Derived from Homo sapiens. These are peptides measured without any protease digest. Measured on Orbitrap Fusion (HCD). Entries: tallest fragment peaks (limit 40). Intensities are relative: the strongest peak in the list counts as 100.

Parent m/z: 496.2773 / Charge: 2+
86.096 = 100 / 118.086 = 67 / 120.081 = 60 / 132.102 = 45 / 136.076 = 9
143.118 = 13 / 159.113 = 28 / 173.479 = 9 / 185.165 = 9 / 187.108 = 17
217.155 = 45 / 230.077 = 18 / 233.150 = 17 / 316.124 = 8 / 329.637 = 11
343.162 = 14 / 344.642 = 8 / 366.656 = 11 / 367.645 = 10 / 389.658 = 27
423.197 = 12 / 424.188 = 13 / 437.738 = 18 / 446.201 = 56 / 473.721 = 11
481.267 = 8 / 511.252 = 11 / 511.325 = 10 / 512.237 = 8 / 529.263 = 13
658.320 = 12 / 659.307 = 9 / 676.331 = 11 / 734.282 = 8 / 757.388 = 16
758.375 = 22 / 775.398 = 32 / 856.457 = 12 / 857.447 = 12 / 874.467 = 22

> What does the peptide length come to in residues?
It has 9 residues.

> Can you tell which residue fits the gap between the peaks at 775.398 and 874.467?
The spacing comes out at 99.069. That corresponds to valine (V), residue mass 99.068.

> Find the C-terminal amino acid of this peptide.
V = valine.

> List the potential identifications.
SVDNLFVVV 0.99

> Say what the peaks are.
{"imm. L/I": 86.10, "y1": 118.09, "imm. F": 120.08, "a2": 159.11, "b2": 187.11, "y2": 217.16, "DN internal": 230.08, "DNL internal": 343.16, "b5-H2O": 511.25, "b5-NH3": 512.24, "b5": 529.26, "b6-H2O": 658.32, "b6-NH3": 659.31, "b6": 676.33, "b7-H2O": 757.39, "b7-NH3": 758.38, "b7": 775.40, "b8-H2O": 856.46, "b8-NH3": 857.45, "b8": 874.47}

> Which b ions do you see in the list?
b2, b5, b6, b7 and b8.

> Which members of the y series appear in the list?
y1 and y2.